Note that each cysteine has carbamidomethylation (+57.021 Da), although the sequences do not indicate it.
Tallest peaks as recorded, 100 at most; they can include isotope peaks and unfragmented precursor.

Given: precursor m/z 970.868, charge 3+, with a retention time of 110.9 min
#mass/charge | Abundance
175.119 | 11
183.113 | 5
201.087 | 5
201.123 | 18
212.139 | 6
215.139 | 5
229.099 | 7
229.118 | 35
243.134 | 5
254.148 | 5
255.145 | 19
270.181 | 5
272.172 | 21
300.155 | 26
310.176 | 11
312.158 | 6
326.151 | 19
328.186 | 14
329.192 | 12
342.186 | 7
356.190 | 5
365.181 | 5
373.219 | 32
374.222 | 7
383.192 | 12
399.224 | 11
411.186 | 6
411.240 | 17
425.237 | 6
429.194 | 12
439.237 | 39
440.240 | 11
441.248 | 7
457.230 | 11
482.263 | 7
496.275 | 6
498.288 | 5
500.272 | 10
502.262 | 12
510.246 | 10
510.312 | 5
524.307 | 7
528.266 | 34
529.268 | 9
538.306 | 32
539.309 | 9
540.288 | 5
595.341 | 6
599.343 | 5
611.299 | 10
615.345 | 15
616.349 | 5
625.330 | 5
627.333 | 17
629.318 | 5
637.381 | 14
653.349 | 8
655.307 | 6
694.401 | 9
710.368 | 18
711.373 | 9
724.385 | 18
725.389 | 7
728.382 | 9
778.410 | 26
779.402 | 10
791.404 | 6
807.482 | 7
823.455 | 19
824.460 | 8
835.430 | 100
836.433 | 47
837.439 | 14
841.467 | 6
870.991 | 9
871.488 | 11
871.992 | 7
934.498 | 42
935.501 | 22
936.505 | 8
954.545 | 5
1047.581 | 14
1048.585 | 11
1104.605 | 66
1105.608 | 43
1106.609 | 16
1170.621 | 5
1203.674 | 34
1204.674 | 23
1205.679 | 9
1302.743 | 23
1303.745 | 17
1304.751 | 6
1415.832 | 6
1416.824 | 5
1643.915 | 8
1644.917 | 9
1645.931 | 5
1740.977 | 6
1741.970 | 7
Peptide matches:
1. EVVEAVTIIDTPPMIVVGLVGYIETPR: very strong, 99%
Formula: C133H220N30O40S
Monoisotopic mass: 2909.5824 Da
Bonds covered: 23 of 26
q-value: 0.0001
Protein match: Large ribosomal subunit protein uL3 (MMYC01_200726, A0A175WGT8)
Location: 71-97
Species: Madurella mycetomatis
Neutral mass: 2909.582 Da
Stretches of unproven order: E1-V2, D10-T11, P13-M14
Fragment matches: 175.12 y(1), 201.09 internal EA, 201.12 a(2), 215.14 internal TI, 229.10 internal PM, 229.12 b(2), 243.13 internal IE, 255.15 y(2)-NH3, 270.18 internal VGL, 272.17 y(2), 300.16 internal VEA, 310.18 b(3)-H2O, 326.15 internal PPM, 328.19 b(3), 342.19 internal PMI, 356.19 y(3)-NH3, 373.22 y(3), 374.22 y(3) M+1, 399.22 internal VVEA, 411.19 internal DTPP, 439.24 internal PPMI, 440.24 internal PPMI M+1, 457.23 b(4), 500.27 a(5), 502.26 y(4), 528.27 b(5), 529.27 b(5) M+1, 538.31 internal PPMIV, 539.31 internal PPMIV M+1, 599.34 a(6), 615.35 y(5), 616.35 y(5) M+1, 627.33 b(6), 710.37 b(7)-H2O, 711.37 b(7)-H2O M+1, 728.38 b(7), 778.41 y(6), 823.46 b(8)-H2O, 824.46 b(8)-H2O M+1, 835.43 y(7), 836.43 y(7) M+1, 837.44 y(7) M+2, 841.47 b(8), 870.99 y(16)²⁺, 871.49 y(16)²⁺ M+1, 871.99 y(16)²⁺ M+2, 934.50 y(8), 935.50 y(8) M+1, 936.51 y(8) M+2, 954.55 b(9), 1047.58 y(9), 1048.59 y(9) M+1, 1104.61 y(10), 1105.61 y(10) M+1, 1106.61 y(10) M+2, 1170.62 b(11), 1203.67 y(11), 1204.67 y(11) M+1, 1205.68 y(11) M+2, 1302.74 y(12), 1303.75 y(12) M+1, 1304.75 y(12) M+2, 1415.83 y(13), 1416.82 y(13) M+1, 1643.92 y(15), 1644.92 y(15) M+1, 1645.93 y(15) M+2, 1740.98 y(16), 1741.97 y(16) M+1

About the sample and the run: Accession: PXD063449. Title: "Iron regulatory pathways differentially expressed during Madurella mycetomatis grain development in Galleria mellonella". The specimen is from Madurella mycetomatis. Digested with trypsin. Spectra from Q Exactive, fragmentation method HCD.